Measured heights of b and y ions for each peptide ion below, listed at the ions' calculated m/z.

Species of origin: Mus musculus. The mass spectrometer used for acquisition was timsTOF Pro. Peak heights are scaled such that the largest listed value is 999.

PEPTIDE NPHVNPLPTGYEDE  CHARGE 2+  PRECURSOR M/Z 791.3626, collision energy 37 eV
349.162 200 b3
392.130 392 y3
448.230 396 b4
555.193 203 y4
562.273 450 b5
612.215 124 y5
659.326 225 b6
713.262 218 y6
772.410 774 b7
810.315 999 y7
869.463 76 b8
923.399 160 y8
970.510 258 b9
1020.452 102 y9
1027.532 145 b10

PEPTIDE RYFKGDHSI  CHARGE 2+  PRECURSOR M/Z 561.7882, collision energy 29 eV
320.172 954 b2
356.193 696 y3
471.220 984 y4
528.241 666 y5
595.335 999 b4
652.357 515 b5
656.336 500 y6
767.383 379 b6
904.442 303 b7
966.468 136 y8
991.474 939 b8

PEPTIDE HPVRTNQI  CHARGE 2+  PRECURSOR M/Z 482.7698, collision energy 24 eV
475.251 136 y4
490.288 119 b4
591.336 125 b5
631.352 76 y5
705.379 130 b6
730.421 368 y6
827.473 999 y7
833.438 86 b7

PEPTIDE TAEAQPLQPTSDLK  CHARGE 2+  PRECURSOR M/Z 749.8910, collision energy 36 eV
462.256 620 y4
501.230 326 b5
598.283 400 b6
660.356 999 y6
788.415 326 y7
901.499 189 y8
998.552 662 y9

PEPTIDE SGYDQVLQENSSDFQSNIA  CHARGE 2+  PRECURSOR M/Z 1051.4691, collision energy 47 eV
317.182 495 y3
404.214 999 y4
551.210 175 b5
650.278 388 b6
763.362 223 b7
794.368 107 y7
891.421 359 b8
1020.463 242 b9

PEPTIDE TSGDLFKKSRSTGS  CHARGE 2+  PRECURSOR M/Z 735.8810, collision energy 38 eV
361.135 381 b4
594.284 412 y6
621.288 448 b6
722.379 999 y7
749.383 164 b7
850.474 424 y8
997.543 61 y9

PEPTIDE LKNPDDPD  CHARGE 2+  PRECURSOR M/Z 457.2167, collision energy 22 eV
346.124 327 y3
356.229 607 b3
453.282 373 b4
558.204 467 y5
568.309 514 b5
672.247 784 y6
683.336 999 b6
780.389 327 b7
800.342 121 y7

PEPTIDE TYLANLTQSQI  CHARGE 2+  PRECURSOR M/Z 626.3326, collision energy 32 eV
347.193 767 y3
378.202 906 b3
449.239 546 b4
563.282 953 b5
576.299 743 y5
676.366 837 b6
689.383 232 y6
777.414 999 b7
803.426 325 y7
905.473 476 b8
987.547 523 y9

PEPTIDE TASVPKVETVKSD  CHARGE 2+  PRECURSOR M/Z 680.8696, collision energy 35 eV
349.172 392 y3
448.240 747 y4
456.245 570 b5
549.288 467 y5
678.330 579 y6
683.409 607 b7
777.399 598 y7
812.451 551 b8
905.494 392 y8
913.499 430 b9
1002.547 999 y9
1012.567 430 b10
1101.615 205 y10

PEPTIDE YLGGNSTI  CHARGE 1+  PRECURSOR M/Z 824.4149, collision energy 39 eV
320.182 318 y3
334.176 403 b3
391.198 403 b4
434.225 194 y4
491.246 496 y5
505.241 372 b5
548.267 999 y6
592.273 232 b6
661.352 627 y7
693.320 782 b7

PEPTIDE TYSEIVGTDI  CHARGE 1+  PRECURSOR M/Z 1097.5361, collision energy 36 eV
481.193 999 b4
504.266 984 y5
594.277 753 b5
693.345 608 b6
750.367 869 b7
851.415 348 b8
966.441 362 b9

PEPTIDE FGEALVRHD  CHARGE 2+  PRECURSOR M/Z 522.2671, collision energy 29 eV
334.140 413 b3
405.177 120 b4
427.205 421 y3
518.261 188 b5
526.273 467 y4
617.329 111 b6
639.357 877 y5
710.394 999 y6
773.430 131 b7
839.437 140 y7
896.458 749 y8

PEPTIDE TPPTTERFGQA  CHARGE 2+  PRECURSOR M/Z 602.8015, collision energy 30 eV
296.160 450 b3
422.203 306 y4
498.256 495 b5
578.305 648 y5
627.298 171 b6
707.347 378 y6
783.400 369 b7
808.395 585 y7
909.442 342 y8
930.468 90 b8
1006.495 999 y9
1103.548 477 y10

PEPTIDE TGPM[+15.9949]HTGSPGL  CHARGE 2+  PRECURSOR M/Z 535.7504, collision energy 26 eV
373.208 557 y4
403.165 624 b4
540.224 355 b5
641.271 240 b6
668.336 317 y7
698.293 288 b7
785.325 999 b8
912.424 336 y9
939.399 365 b10
969.446 577 y10